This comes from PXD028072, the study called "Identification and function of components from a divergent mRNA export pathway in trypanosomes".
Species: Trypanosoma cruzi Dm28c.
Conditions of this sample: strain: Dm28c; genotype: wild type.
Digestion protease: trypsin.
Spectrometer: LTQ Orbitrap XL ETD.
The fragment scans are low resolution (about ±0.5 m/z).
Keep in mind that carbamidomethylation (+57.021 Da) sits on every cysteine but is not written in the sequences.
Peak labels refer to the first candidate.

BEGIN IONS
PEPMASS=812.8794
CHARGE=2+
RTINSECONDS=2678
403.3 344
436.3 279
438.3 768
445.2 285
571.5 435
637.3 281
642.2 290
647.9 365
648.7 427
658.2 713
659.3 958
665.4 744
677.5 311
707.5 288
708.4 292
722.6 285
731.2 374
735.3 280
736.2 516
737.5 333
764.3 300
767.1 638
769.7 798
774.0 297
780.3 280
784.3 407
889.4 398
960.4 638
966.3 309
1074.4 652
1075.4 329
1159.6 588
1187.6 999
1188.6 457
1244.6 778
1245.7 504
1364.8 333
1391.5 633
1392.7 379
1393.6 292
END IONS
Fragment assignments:
438.3 y4
665.4 y6 +NI
736.2 y7 +A
677.5 y12²⁺
889.4 b7
445.2 b7²⁺
960.4 b8 +A
1074.4 b9 +N
1187.6 b10 +I
1244.6 b11 +G
1391.5 b12 +F
436.3 b7-H2O²⁺
1075.4 b9 iso1
1188.6 b10 iso1
1245.7 b11 iso1
1392.7 b12 iso1
Peptide call: [Gln->pyro-Glu]-QCFRENAANIGFSK, confident
Modified residues: cyclisation to pyroglutamate on the N-terminus | Calculated mass: 1623.7464 Da | Mass error: -1.3 ppm | Bond coverage: 7 of 13 | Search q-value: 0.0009 | From protein: Ribosomal protein S29 (TCDM_13852, V5BGT2) | Protein positions: 42-55 | Order taken from the database: Q1-C2, F3-A7, S13-K14